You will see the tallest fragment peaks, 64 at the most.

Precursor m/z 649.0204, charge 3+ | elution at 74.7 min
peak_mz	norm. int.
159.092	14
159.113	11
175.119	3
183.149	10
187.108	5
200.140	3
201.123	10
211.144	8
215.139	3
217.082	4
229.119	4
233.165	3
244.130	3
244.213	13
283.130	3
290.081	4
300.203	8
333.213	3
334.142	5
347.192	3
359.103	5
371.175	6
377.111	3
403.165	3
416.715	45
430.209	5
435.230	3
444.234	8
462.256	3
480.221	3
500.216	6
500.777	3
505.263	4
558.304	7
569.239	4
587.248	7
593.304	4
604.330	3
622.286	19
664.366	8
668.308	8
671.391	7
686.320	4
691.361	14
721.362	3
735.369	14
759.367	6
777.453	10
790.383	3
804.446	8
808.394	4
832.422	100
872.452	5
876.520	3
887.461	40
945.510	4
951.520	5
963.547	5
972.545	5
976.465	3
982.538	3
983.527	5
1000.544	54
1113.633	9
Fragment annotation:
832.422  y7
1000.544  b9
416.715  y7^2
887.461  b8
622.286  y5
735.369  y6
159.113  internal SV-CO
201.123  internal DL-CO
183.149  internal IP-CO
1113.633  b10
211.144  internal IP
444.234  b8^2
558.304  b5
587.248  internal PLC(cam)ES
671.391  b6
371.175  internal PLC(cam)
500.216  internal PLC(cam)E
187.108  internal SV
972.545  a9
430.209  internal PFGQ
983.527  b9-NH3
359.103  internal C(cam)ES-H2O
945.510  y8
686.320  internal PLC(cam)ESV
290.081  internal C(cam)E
229.119  internal DL
217.082  internal TD
982.538  b9-H2O
500.777  b9^2
403.165  internal LC(cam)E
333.213  y3
435.230  b8-H2O^2
462.256  y4
377.111  internal C(cam)ES
215.139  internal IT
Likeliest peptide: KPFGQITDLIPLC(cam)ESVK [very strong, 99%]
PTMs: carbamidomethylation on C13
Error: +0.2 ppm
Bonds covered: 9 of 16
Species: Entamoeba histolytica
Measured neutral mass: 1944.039 Da
Order not shown by the fragments: K1-Q5, T7-D8, S15-K17

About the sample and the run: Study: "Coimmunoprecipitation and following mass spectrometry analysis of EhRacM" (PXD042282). The biological source of the sample is Entamoeba histolytica HM-1:IMSS. Conditions of this sample: strain: HM-1:IMSS; material: trophozoites; genotype: empty vector (pEhEx-HA mock); treatment: DSP crosslinking; medium: BIS medium; extract: anti-HA co-immunoprecipitation eluate. The sample was digested using trypsin. Acquired on Orbitrap Fusion Lumos.